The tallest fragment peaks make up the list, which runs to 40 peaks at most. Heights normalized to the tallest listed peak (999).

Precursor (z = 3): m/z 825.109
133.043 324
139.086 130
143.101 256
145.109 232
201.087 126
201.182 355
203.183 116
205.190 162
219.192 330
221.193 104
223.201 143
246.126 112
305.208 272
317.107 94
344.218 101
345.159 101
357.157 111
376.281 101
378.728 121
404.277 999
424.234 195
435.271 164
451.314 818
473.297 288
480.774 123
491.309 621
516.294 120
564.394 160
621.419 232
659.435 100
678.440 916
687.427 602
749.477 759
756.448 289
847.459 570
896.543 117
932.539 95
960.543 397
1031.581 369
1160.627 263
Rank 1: [iTRAQ8plex]-VSPVC[Carbamidomethyl]LAETSDNFAGGLK[iTRAQ8plex]
Match probability: 99%
Other possibilities: n/a
Modified residues: an iTRAQ 8-plex tag on the N-terminus, carbamidomethylation on C5 and an iTRAQ 8-plex tag on K18; Monoisotopic mass: 2472.3144 Da; Share of listed intensity explained: 73%; Cleavages seen: 13 of 17; Species: Ctenopharyngodon idella; Measured neutral mass: 2472.305 Da; Stretches of unproven order: P3-V4, T9-N12
Peak labels:
133.043 324 imm C(cam)
139.086 130 none
143.101 256 none
145.109 232 none
201.087 126 int. AE
201.182 355 none
203.183 116 none
205.190 162 none
219.192 330 none
221.193 104 none
223.201 143 none
246.126 112 none
305.208 272 intact tag
317.107 94 int. SDN
344.218 101 none
345.159 101 int. C[Carbamidomethyl]LA
357.157 111 int. PVC[Carbamidomethyl]
376.281 101 a1+
378.728 121 none
404.277 999 b1+
424.234 195 none
435.271 164 none
451.314 818 y1+
473.297 288 b2-H2O+
480.774 123 none
491.309 621 b2+
516.294 120 none
564.394 160 y2+
621.419 232 y3+
659.435 100 a4+
678.440 916 y4+
687.427 602 b4+
749.477 759 y5+
756.448 289 none
847.459 570 b5+
896.543 117 y6+
932.539 95 none
960.543 397 b6+
1031.581 369 b7+
1160.627 263 b8+

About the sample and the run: Proteins were digested with trypsin. Recorded on Q Exactive.